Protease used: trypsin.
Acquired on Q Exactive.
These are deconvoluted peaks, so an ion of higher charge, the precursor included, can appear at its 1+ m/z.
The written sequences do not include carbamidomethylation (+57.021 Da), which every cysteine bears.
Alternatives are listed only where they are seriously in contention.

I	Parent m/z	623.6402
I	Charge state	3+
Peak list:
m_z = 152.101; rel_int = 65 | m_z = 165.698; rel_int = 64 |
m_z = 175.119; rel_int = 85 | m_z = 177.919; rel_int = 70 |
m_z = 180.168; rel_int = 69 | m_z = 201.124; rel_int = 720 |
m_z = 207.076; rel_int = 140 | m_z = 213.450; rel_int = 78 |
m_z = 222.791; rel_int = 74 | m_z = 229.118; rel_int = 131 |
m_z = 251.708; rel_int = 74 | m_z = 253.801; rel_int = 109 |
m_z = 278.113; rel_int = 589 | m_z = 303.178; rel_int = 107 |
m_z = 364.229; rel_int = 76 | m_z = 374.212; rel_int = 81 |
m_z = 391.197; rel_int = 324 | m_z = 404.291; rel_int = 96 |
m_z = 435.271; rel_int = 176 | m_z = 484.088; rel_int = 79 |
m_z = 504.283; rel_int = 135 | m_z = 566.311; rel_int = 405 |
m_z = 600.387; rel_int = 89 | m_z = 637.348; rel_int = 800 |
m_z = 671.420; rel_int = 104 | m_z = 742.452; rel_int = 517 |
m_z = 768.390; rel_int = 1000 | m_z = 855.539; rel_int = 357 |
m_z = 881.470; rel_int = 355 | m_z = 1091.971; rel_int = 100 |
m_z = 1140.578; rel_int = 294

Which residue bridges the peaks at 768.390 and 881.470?
A difference of 113.080 is observed; it matches leucine or isoleucine (L/I), residue mass 113.084.

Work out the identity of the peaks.
y1 +R 175.119; y3 +FL 435.271; y4 +M 566.311; y5 +A 637.348; y6 +M 768.390; y7 +L 881.470; y10 +GAM 1140.578; b2 +DI 229.118; a2 201.124

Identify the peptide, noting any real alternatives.
DIGDSQIGAMLMAMFLR (confidence 99%)

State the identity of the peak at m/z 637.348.
The ion observed at m/z 637.348 is y5. It represents the last 5 residues (AMFLR), charge 1+.

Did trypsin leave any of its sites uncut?
None were missed.

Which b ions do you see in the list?
b2.